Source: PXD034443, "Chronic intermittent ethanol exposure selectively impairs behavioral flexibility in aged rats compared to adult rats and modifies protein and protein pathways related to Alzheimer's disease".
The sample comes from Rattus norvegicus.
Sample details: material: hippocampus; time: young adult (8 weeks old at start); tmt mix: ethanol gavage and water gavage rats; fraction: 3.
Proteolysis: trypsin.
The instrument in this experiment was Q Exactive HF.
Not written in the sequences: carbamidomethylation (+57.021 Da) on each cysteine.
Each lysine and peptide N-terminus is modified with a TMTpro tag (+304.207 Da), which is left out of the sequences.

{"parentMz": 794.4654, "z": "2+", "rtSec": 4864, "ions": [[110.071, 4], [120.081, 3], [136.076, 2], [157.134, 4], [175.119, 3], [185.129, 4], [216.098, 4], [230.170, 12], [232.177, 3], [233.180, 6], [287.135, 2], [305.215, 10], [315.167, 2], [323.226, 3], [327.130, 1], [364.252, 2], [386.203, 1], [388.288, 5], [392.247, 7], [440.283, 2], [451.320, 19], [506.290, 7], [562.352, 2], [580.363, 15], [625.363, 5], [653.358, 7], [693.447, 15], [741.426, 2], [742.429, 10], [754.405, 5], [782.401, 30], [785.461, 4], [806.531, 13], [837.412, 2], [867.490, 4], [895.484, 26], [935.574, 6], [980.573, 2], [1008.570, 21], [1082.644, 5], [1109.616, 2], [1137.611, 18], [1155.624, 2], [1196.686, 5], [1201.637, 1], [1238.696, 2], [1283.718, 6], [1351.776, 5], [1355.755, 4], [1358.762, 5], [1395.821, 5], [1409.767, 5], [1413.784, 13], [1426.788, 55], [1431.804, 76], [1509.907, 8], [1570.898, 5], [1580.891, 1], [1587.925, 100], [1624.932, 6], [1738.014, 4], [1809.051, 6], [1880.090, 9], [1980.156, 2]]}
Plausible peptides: {"SNFELLEK": "firm, 99%"}
Elemental formula: C60[13C]14H120N12[15N]4O21 | Calculated monoisotopic mass: 1586.9165 Da | Precursor error: -0.2 ppm | Matched intensity: 53% | Backbone bonds with an ion: 7 of 7 | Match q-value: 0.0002 | Source protein: Protein-tyrosine kinase 2-beta (Ptk2b, P70600) | Position in protein: 199-206 | Protein's organism: Rattus norvegicus | Observed mass: 1586.916 Da
Peak labels: 120.081 [Imm-F]; 305.215 [intact tag]; 364.252 [a1]; 392.247 [b1]; 451.320 [y1]; 506.290 [b2]; 562.352 [y2-H2O]; 580.363 [y2]; 625.363 [a3]; 653.358 [b3]; 693.447 [y3]; 754.405 [a4]; 782.401 [b4]; 785.461 [prec-H2O²⁺]; 806.531 [y4]; 867.490 [a5]; 895.484 [b5]; 935.574 [y5]; 980.573 [a6]; 1008.570 [b6]; 1082.644 [y6]; 1109.616 [a7]; 1137.611 [b7]; 1196.686 [y7]; 1587.925 [prec]